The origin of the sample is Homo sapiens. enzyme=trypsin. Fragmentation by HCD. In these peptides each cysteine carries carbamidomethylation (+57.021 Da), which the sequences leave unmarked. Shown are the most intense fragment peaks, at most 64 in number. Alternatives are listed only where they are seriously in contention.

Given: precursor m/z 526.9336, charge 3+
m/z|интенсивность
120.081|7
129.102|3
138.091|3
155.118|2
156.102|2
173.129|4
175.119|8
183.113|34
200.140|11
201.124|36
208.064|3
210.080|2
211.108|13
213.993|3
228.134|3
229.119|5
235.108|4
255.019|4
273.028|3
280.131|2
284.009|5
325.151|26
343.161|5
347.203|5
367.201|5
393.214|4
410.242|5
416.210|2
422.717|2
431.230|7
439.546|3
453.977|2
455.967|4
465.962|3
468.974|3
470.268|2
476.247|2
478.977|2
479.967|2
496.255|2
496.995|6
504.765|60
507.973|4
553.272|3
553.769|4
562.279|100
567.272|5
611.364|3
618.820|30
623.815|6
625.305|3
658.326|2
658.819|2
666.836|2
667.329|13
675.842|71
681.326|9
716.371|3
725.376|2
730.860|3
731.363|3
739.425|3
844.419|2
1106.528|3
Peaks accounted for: 175.12 (y1 +R), 347.20 (y3 +AT), 476.25 (y4 +E), 367.20 (y6(2+) +TR), 431.23 (y7(2+) +Q), 504.77 (y8(2+) +F), 562.28 (y9(2+) +D), 618.82 (y10(2+) +I), 675.84 (y11(2+) +N), 725.38 (y12(2+) +V), 229.12 (b2 +EV), 343.16 (b3 +N), 716.37 (y6-17), 844.42 (y7-17), 422.72 (y7-17(2+)), 496.26 (y8-17(2+)), 1106.53 (y9-17), 553.77 (y9-17(2+)), 666.84 (y11-18(2+)), 667.33 (y11-17(2+)), 211.11 (b2-18), 325.15 (b3-18), 201.12 (a2), 200.14 (internal-NI-28), 228.13 (internal-NI), 120.08 (immonium F)
Ranking:
1. EVNIDFQTREATR, probability 99%
Modified residues: none | Calculated monoisotopic mass: 1577.7798 Da | Bond coverage: 10 of 12 | From protein: Regulator of G-protein signaling 8 (RGS8, P57771) | Observed mass: 1577.779 Da